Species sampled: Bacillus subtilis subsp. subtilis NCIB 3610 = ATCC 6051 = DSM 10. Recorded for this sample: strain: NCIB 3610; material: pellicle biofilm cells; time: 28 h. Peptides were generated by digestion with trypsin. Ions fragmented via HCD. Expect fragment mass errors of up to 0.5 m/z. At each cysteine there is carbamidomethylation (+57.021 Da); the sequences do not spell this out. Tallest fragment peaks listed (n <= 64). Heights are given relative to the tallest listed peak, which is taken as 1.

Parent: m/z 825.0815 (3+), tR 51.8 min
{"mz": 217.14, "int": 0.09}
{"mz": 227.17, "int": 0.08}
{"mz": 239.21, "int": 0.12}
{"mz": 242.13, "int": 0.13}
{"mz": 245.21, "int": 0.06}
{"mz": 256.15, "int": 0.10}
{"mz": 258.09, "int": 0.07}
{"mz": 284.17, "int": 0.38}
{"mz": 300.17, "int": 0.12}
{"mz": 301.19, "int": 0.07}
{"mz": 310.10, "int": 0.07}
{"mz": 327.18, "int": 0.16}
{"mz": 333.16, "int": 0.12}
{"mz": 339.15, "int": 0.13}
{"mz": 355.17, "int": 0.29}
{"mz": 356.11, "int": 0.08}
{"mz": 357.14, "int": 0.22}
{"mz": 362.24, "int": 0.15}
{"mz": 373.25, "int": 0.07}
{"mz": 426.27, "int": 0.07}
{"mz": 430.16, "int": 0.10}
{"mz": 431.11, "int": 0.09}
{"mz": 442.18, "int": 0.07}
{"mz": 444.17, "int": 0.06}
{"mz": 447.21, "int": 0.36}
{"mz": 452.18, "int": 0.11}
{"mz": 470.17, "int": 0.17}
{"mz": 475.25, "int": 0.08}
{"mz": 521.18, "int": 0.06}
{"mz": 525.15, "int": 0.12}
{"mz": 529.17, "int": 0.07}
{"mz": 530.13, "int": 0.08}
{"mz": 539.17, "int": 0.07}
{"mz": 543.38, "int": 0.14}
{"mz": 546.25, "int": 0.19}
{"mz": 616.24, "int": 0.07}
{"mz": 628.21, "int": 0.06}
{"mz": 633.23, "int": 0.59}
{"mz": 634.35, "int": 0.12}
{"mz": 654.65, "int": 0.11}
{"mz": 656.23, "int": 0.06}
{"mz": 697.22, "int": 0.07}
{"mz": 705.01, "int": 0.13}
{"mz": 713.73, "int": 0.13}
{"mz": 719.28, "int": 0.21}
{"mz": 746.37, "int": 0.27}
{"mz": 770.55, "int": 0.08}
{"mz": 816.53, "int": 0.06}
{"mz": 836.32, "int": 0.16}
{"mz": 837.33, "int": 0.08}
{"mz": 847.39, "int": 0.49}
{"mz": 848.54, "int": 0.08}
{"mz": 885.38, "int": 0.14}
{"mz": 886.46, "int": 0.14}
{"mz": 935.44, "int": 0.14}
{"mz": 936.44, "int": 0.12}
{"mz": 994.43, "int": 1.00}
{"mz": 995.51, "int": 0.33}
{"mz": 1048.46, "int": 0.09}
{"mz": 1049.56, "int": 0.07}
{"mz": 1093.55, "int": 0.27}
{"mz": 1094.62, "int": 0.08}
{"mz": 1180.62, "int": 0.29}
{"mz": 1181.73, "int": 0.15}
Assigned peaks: 362.24: y3 +SQK, 475.25: y4 +L, 836.32: y7 +MDD, 935.44: y8 +V, 1048.46: y9 +L, 746.37: y12++ +EQW, 256.15: b2 +VR, 697.22: b7, 885.38: b9 +ST, 713.73: b13++, 258.09: y2-NH3, 837.33: y7 13C, 1049.56: y9 13C
Leading candidate: VRMPGGVSTPEQWLVMDDLSQK
Est. probability: 99%
Elemental formula: C107H173N29O34S2; Explained intensity: 15%; Source protein: Sulfite reductase [NADPH] hemoprotein beta-component (cysI, O32213); Precursor neutral mass: 2472.223 Da; Order not fixed by the main ion series: V1-R2, M3-V7, S8-T9, E11-W13, M16-D18, S20-K22